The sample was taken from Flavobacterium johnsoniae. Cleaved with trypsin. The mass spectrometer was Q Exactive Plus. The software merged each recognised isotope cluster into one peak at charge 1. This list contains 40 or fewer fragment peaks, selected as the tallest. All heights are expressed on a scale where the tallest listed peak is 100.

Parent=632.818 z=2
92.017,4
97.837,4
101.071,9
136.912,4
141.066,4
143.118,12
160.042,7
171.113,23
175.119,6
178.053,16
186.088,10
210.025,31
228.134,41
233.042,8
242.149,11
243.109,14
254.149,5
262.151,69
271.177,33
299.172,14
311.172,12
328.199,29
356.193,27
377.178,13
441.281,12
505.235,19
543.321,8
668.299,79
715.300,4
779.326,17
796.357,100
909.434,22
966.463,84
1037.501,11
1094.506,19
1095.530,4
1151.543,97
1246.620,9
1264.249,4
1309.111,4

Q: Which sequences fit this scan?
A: IGGAGLQYQDSR, probability 0.99

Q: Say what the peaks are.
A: 101.071 = immonium Q | 143.118 = a2 | 171.113 = b2 | 175.119 = y1 | 186.088 = internal GGA | 228.134 = b3 | 242.149 = internal LQ | 243.109 = internal GGAG | 262.151 = y2 | 271.177 = a4 | 299.172 = b4 | 328.199 = a5 | 356.193 = b5 | 377.178 = y3 | 505.235 = y4 | 668.299 = y5 | 779.326 = y6-NH3 | 796.357 = y6 | 909.434 = y7 | 966.463 = y8 | 1037.501 = y9 | 1151.543 = y11

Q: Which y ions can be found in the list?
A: y1, y2, y3, y4, y5, y6, y7, y8, y9 and y11.